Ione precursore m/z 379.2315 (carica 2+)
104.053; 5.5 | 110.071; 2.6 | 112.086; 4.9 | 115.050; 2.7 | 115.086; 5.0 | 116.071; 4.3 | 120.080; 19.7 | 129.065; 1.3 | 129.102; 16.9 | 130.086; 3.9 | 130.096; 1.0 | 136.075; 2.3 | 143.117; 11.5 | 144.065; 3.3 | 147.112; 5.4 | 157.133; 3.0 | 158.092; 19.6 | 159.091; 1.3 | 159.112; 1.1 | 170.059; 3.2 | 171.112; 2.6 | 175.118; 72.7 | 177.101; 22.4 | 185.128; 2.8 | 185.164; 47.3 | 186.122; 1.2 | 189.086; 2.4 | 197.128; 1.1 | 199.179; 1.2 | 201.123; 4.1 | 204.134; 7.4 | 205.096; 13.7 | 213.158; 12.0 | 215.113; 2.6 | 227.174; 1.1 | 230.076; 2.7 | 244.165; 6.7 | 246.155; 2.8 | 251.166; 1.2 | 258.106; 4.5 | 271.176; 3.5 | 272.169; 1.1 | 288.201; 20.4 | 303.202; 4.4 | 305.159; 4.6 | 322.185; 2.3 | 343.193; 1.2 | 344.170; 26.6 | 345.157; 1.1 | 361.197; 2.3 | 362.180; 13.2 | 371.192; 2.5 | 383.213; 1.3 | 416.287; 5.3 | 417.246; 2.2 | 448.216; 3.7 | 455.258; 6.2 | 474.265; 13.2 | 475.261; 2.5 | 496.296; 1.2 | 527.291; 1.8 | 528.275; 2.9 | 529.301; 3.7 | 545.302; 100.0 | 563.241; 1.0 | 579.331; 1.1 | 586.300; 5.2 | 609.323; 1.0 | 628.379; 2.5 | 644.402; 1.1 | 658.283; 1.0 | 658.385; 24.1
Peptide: VLAGELR
Match probability: 99%
Modifications: none; Intensity explained: 57%; Cleavages seen: 6 of 6; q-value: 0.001; Observed mass: 756.448 Da
Interpreted peaks:
112.086: immonium R-NH3
129.065: internal AG
157.133: internal LA-CO
158.092: y1-NH3
175.118: y1
185.128: internal LA
185.164: a2
213.158: b2
258.106: internal AGE
271.176: y2-NH3
288.201: y2
371.192: internal LAGE
417.246: y3
474.265: y4
527.291: y5-H2O
528.275: y5-NH3
545.302: y5
658.385: y6

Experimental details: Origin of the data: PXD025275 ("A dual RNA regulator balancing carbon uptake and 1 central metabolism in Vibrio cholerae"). The sample derives from Vibrio cholerae O1 biovar El Tor str. N16961. The sample: material: cell lysate immunoprecipitate; genotype: wild type with SPA-tagged vcdP over-expression plasmid; treatment: anti-FLAG pull-down; medium: LB; time: mid-log phase. For digestion, trypsin was used. Acquired on Q Exactive Plus with HCD.